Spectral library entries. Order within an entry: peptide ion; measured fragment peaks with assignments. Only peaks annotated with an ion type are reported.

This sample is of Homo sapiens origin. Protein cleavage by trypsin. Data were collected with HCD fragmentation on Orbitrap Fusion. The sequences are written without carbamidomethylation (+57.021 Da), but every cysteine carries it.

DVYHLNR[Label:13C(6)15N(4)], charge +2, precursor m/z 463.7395
136.076 <55> "Y immonium";
185.127 <24> "y(1)";
187.108 <88> "a(2)";
215.102 <12> "b(2)";
251.149 <7> "internal HL";
273.134 <8> "internal YH-CO";
275.160 <66> "y(4) 2+";
299.169 <16> "y(2)";
301.129 <19> "internal YH";
356.693 <34> "y(5) 2+";
412.254 <76> "y(3)";
414.212 <9> "internal YHL";
515.225 <7> "b(4)";
549.314 <98> "y(4)";
712.377 <100> "y(5)"
Confidence: confident, 99%

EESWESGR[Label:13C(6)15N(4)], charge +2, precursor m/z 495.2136
159.092 <31> "W immonium";
185.127 <21> "y(1)";
231.098 <28> "a(2)";
241.082 <16> "b(2)-H2O";
242.148 <11> "y(2)";
246.123 <19> "internal SW-CO";
259.092 <9> "b(2)";
274.119 <14> "internal SW";
314.141 <12> "y(5)-NH3 2+";
328.112 <6> "b(3)-H2O";
329.181 <62> "y(3)";
440.213 <30> "y(4)-H2O";
458.224 <100> "y(4)";
644.302 <40> "y(5)";
713.322 <5> "y(6)-H2O";
731.336 <86> "y(6)";
860.379 <5> "y(7)"
Confidence: confident, 99%

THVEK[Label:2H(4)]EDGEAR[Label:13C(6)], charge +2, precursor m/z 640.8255
239.115 <78> "b(2)";
252.176 <19> "y(2)";
338.182 <41> "b(3)";
438.240 <28> "y(4)";
553.275 <19> "y(5)";
590.298 <34> "y(10) 2+";
814.425 <40> "y(7)";
943.466 <79> "y(8)";
1042.542 <100> "y(9)"
Confidence: confident, 99%

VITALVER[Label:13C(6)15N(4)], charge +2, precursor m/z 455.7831
185.128 <25> "y(1)";
185.165 <46> "a(2)";
213.160 <11> "b(2)";
286.178 <4> "internal ITA";
413.239 <9> "y(3)";
526.322 <16> "y(4)";
597.363 <16> "y(5)";
698.407 <100> "y(6)";
811.496 <5> "y(7)"
Confidence: confident, 99%

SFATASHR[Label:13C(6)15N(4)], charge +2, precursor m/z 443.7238
120.081 <14> "F immonium";
145.097 <3> "internal AT-CO";
173.092 <3> "internal AT";
185.127 <15> "y(1)";
191.118 <3> "internal FA-CO";
207.113 <100> "a(2)";
219.114 <1> "internal FA";
225.098 <1> "internal SH";
235.108 <22> "b(2)";
240.631 <2> "y(4) 2+";
282.149 <3> "y(5)-H2O 2+";
291.156 <3> "y(5) 2+";
306.145 <4> "b(3)";
317.669 <3> "y(6)-H2O 2+";
322.187 <4> "y(2)";
326.674 <2> "y(6) 2+";
391.200 <4> "internal FATA";
409.219 <11> "y(3)";
480.254 <22> "y(4)";
581.303 <45> "y(5)";
634.326 <15> "y(6)-H2O";
652.340 <80> "y(6)";
799.414 <2> "y(7)"
Confidence: confident, 99%

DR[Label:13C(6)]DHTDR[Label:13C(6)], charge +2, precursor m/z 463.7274
181.139 <72> "y(1)";
261.130 <38> "b(2)-NH3";
393.183 <35> "b(3)";
406.216 <100> "y(6) 2+";
534.273 <45> "y(4)";
746.322 <51> "b(6)"
Confidence: confident, 98%